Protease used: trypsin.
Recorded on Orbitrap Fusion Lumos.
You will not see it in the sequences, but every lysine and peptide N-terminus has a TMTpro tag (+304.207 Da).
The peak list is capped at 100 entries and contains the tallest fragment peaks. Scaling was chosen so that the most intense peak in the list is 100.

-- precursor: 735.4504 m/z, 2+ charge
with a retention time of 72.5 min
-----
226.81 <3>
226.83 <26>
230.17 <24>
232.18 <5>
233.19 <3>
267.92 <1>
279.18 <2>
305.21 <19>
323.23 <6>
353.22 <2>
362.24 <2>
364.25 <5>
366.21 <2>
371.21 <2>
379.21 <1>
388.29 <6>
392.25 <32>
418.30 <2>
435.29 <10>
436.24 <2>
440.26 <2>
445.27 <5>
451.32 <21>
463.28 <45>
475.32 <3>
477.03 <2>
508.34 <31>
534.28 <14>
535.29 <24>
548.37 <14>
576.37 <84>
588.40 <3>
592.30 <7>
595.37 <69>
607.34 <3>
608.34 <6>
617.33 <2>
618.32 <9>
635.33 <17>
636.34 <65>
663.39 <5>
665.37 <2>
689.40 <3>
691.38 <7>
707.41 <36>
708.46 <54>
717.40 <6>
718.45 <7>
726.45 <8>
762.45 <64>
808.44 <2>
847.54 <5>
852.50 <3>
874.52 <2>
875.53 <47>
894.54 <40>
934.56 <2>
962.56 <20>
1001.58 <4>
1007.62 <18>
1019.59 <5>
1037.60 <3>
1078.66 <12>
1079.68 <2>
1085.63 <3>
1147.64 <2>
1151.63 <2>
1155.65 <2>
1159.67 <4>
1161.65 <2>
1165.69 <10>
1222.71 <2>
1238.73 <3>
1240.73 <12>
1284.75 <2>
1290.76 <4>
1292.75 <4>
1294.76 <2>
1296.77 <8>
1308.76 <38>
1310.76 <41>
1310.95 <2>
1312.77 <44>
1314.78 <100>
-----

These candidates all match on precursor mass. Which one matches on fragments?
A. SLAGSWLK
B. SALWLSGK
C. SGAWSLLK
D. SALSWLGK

Selected: B, SALWLSGK. Count the b and y ions that match: 6 for A, 14 for B, 4 for C and 10 for D.

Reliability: very strong
Peak labels: 305.21 = cleaved tag, 364.25 = a1, 371.21 = internal ALW, 392.25 = b1, 435.29 = a2, 445.27 = b2-H2O, 451.32 = y1, 463.28 = b2, 508.34 = y2, 548.37 = a3, 576.37 = b3, 595.37 = y3, 708.46 = y4, 726.45 = precursor-H2O(2+), 762.45 = b4, 847.54 = a5, 875.53 = b5, 894.54 = y5, 934.56 = a6, 962.56 = b6, 1001.58 = b7-H2O, 1007.62 = y6, 1019.59 = b7, 1078.66 = y7